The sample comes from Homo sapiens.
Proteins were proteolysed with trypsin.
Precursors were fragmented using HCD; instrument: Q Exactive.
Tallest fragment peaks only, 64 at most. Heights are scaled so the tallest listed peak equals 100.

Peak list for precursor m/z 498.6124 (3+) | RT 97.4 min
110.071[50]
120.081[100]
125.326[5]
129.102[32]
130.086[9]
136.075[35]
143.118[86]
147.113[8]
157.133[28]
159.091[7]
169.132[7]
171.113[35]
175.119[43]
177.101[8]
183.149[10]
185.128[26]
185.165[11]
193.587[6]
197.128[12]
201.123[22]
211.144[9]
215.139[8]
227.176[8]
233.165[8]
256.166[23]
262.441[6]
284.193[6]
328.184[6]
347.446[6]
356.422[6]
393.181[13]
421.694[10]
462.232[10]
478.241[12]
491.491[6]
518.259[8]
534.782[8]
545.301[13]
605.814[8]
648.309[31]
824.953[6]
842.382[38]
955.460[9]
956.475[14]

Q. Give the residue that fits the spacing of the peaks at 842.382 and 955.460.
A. Observed difference: 113.078. Matching residue: leucine or isoleucine (L/I). Residue mass: 113.084.

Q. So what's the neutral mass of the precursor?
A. 1492.815 Da, obtained as 3 × (m/z − 1.00728).

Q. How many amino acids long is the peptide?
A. Number of residues: 14.

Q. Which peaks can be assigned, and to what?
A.
- 175.119: y1 +R
- 462.232: y4 +EAS
- 648.309: y5 +W
- 393.181: y6++ +H
- 842.382: y7 +G
- 421.694: y7++
- 955.460: y8 +L
- 478.241: y8++
- 534.782: y9++ +L
- 605.814: y11++ +AA
- 171.113: b2 +GL
- 284.193: b3 +L
- 143.118: a2
- 157.133: int. LA-CO
- 185.128: int. LA
- 227.176: int. LL
- 256.166: int. LAA
- 110.071: Imm-H
- 159.091: Imm-W

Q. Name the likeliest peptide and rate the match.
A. GLLAALLGHWEASR (confidence 0.99)

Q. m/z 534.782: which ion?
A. Assignment for m/z 534.782: y9++, i.e. the last 9 residues (LLGHWEASR), charge 2+.

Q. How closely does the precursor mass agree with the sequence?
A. The m/z should be 498.6123 in theory, so the error is +0.2 ppm.